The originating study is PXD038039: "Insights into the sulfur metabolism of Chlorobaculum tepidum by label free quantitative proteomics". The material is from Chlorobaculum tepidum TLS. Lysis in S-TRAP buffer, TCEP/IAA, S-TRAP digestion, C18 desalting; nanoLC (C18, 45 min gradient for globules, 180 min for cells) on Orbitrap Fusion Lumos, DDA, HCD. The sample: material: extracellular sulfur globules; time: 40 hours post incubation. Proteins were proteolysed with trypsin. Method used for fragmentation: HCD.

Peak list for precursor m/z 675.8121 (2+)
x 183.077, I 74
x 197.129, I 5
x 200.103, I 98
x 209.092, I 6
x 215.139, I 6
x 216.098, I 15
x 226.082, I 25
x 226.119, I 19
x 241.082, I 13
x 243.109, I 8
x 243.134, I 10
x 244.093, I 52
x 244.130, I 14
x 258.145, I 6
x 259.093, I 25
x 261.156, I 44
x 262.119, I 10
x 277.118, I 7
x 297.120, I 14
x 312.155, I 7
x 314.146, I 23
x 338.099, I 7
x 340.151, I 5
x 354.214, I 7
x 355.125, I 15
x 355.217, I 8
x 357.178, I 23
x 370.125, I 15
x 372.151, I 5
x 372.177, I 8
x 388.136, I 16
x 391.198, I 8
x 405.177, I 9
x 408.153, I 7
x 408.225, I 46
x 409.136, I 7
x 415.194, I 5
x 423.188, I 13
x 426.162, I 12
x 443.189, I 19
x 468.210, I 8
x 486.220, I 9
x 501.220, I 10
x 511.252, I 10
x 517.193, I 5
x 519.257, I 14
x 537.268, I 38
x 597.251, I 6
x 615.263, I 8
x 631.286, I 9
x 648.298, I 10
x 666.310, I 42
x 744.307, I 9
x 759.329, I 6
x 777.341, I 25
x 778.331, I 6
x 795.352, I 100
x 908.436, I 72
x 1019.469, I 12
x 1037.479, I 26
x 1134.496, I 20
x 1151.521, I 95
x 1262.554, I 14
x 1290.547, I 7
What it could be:
1. AQNEIEEEFNK (confidence 99%)
Modified residues: none | Molecular formula: C57H87N15O23 | Monoisotopic mass: 1349.6099 Da | Precursor error: -0.2 ppm | Backbone bonds with an ion: 8 of 10 | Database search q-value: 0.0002 | Species: Chlorobaculum tepidum | Observed mass: 1349.610 Da | Stretches of unproven order: A1-Q2, N10-K11
Peak annotations:
  183.077 b2-NH3
  200.103 b2
  215.139 EI-CO internal
  216.098 NE-CO internal
  226.082 NE-H2O internal
  241.082 EE-H2O internal
  243.109 QN internal
  243.134 EI internal
  244.093 NE internal
  244.130 y2-NH3
  259.093 EE internal
  261.156 y2
  262.119 FN internal
  277.118 EF internal
  297.120 b3-NH3
  314.146 b3
  357.178 NEI internal
  370.125 EEE-H2O internal
  372.151 QNE internal
  372.177 EIE internal
  388.136 EEE internal
  391.198 y3-NH3
  408.225 y3
  415.194 a4
  426.162 b4-NH3
  443.189 b4
  486.220 NEIE internal
  501.220 EIEE internal
  519.257 y4-H2O
  537.268 y4
  631.286 y10-H2O++
  648.298 y5-H2O
  666.310 y5
  777.341 y6-H2O
  778.331 y6-NH3
  795.352 y6
  908.436 y7
  1019.469 y8-H2O
  1037.479 y8
  1134.496 y9-NH3
  1151.521 y9
  1262.554 y10-NH3